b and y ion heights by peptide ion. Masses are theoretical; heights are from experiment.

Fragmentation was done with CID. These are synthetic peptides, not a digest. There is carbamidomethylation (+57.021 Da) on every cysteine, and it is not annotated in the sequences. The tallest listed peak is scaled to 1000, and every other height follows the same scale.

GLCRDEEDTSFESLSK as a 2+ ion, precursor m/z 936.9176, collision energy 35
#1 331.143; 5 b3
#2 347.229; 41 y3
#3 434.261; 240 y4
#4 487.245; 45 b4
#5 488.195; 5 b8++
#6 507.243; 10 y9++
#7 563.304; 99 y5
#8 582.235; 36 b10++
#9 602.271; 199 b5
#10 636.286; 11 y11++
#11 655.770; 26 b11++
#12 710.372; 106 y6
#13 720.291; 68 b12++
#14 731.314; 183 b6
#15 763.807; 68 b13++
#16 797.404; 126 y7
#17 820.349; 34 b14++
#18 851.865; 44 y14++
#19 860.357; 242 b7
#20 863.865; 48 b15++
#21 898.452; 751 y8
#22 908.407; 43 y15++
#23 975.384; 1000 b8
#24 1013.479; 162 y9
#25 1076.431; 179 b9
#26 1142.521; 122 y10
#27 1163.463; 210 b10
#28 1271.564; 150 y11
#29 1310.532; 200 b11
#30 1386.591; 65 y12
#31 1439.574; 475 b12
#32 1526.606; 130 b13
#33 1542.692; 7 y13
#34 1639.690; 317 b14
#35 1702.722; 1 y14
#36 1726.722; 113 b15

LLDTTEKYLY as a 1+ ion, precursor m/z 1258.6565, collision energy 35
#1 443.250; 10 b4
#2 458.229; 3 y3
#3 544.298; 20 b5
#4 586.324; 85 y4
#5 673.340; 117 b6
#6 715.366; 28 y5
#7 801.435; 140 b7
#8 816.414; 19 y6
#9 917.461; 55 y7
#10 964.499; 787 b8
#11 1032.488; 57 y8
#12 1077.583; 1000 b9
#13 1145.573; 3 y9

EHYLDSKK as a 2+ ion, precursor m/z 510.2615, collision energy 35
#1 147.113; 43 y1
#2 239.137; 6 y4++
#3 267.109; 372 b2
#4 272.132; 11 b4++
#5 275.208; 9 y2
#6 362.240; 613 y3
#7 430.172; 197 b3
#8 437.209; 58 b7++
#9 445.740; 368 y7++
#10 543.256; 34 b4
#11 590.351; 306 y5
#12 658.283; 288 b5
#13 745.315; 62 b6
#14 753.414; 1000 y6
#15 873.410; 288 b7
#16 890.473; 21 y7

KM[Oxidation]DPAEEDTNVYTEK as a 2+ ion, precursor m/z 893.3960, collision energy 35
#1 276.138; 22 b2
#2 276.155; 22 y2
#3 377.203; 82 y3
#4 391.165; 224 b3
#5 409.173; 1 b7++
#6 466.687; 2 b8++
#7 485.230; 4 y8++
#8 488.217; 11 b4
#9 517.211; 4 b9++
#10 540.266; 154 y4
#11 559.254; 49 b5
#12 614.272; 2 y10++
#13 623.766; 18 b11++
#14 639.335; 48 y5
#15 688.297; 79 b6
#16 698.317; 183 y12++
#17 705.298; 314 b12++
#18 753.378; 57 y6
#19 755.822; 39 b13++
#20 755.831; 39 y13++
#21 817.340; 63 b7
#22 820.343; 55 b14++
#23 829.349; 135 y14++
#24 854.425; 260 y7
#25 932.367; 137 b8
#26 969.452; 142 y8
#27 1033.414; 16 b9
#28 1098.495; 223 y9
#29 1147.457; 33 b10
#30 1227.538; 77 y10
#31 1246.526; 145 b11
#32 1298.575; 38 y11
#33 1395.627; 1000 y12
#34 1409.589; 86 b12
#35 1510.637; 205 b13
#36 1510.654; 205 y13
#37 1639.679; 45 b14
#38 1657.690; 45 y14

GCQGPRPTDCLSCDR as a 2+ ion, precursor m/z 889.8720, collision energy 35
#1 290.146; 8 y2
#2 346.118; 21 b3
#3 377.177; 11 b7++
#4 427.701; 11 b8++
#5 450.177; 18 y3
#6 463.179; 3 y7++
#7 485.214; 10 b9++
#8 500.192; 28 b5
#9 537.209; 39 y4
#10 565.229; 14 b10++
#11 640.280; 11 y10++
#12 650.293; 29 y5
#13 656.293; 95 b6
#14 665.287; 6 b12++
#15 688.806; 36 y11++
#16 717.317; 103 y12++
#17 745.303; 4 b13++
#18 753.346; 9 b7
#19 781.346; 34 y13++
#20 802.816; 44 b14++
#21 810.323; 935 y6
#22 854.394; 132 b8
#23 861.361; 21 y14++
#24 925.350; 60 y7
#25 969.421; 1000 b9
#26 1026.398; 20 y8
#27 1123.451; 236 y9
#28 1129.451; 15 b10
#29 1242.535; 99 b11
#30 1329.567; 22 b12
#31 1489.598; 8 b13
#32 1561.685; 7 y13
#33 1604.625; 292 b14